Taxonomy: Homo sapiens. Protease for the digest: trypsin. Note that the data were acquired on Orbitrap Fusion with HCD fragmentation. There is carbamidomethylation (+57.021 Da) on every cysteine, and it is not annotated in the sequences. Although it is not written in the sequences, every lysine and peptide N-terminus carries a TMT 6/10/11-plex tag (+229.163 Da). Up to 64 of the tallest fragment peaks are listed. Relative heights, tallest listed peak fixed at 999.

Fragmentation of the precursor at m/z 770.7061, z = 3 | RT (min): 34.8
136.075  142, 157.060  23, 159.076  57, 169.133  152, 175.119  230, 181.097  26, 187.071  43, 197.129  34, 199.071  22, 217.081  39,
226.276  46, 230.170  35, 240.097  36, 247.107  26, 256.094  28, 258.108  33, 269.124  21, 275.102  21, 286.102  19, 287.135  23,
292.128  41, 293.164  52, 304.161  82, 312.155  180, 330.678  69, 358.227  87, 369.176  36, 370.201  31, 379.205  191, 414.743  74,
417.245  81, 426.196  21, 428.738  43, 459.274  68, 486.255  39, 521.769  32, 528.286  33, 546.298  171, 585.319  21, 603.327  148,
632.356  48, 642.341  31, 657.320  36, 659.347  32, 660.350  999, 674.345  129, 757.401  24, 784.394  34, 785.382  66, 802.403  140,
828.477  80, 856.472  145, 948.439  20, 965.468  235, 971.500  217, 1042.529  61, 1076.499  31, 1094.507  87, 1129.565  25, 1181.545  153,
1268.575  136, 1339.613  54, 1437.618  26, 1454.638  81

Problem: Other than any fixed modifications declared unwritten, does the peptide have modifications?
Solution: No, there is none to report.

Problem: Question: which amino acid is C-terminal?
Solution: Arginine, written R.

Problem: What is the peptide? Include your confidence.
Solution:
#1 QTSGGPVDASSEYQQELER, very strong, 99%

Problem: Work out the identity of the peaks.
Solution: 136.075 [immonium Y] | 159.076 [AS internal] | 169.133 [PV-CO internal] | 175.119 [y1] | 187.071 [DA internal] | 197.129 [PV internal] | 199.071 [SE-H2O internal] | 217.081 [SE internal] | 230.170 [intact tag] | 240.097 [QE-H2O internal] | 258.108 [QE internal] | 287.135 [y2-NH3] | 292.128 [YQ internal] | 304.161 [y2] | 312.155 [PVD internal] | 358.227 [b1] | 369.176 [GPVD internal] | 417.245 [y3] | 459.274 [b2] | 585.319 [b4-H2O] | 603.327 [b4] | 632.356 [a5] | 642.341 [b5-H2O] | 657.320 [y5-NH3] | 660.350 [b5] | 674.345 [y5] | 757.401 [b6] | 784.394 [y6-H2O] | 785.382 [y6-NH3] | 802.403 [y6] | 828.477 [a7] | 856.472 [b7] | 948.439 [y7-NH3] | 965.468 [y7] | 971.500 [b8] | 1042.529 [b9] | 1076.499 [y8-H2O] | 1094.507 [y8] | 1129.565 [b10] | 1181.545 [y9] | 1268.575 [y10] | 1339.613 [y11] | 1437.618 [y12-NH3] | 1454.638 [y12]

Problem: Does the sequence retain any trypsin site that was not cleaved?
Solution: Zero.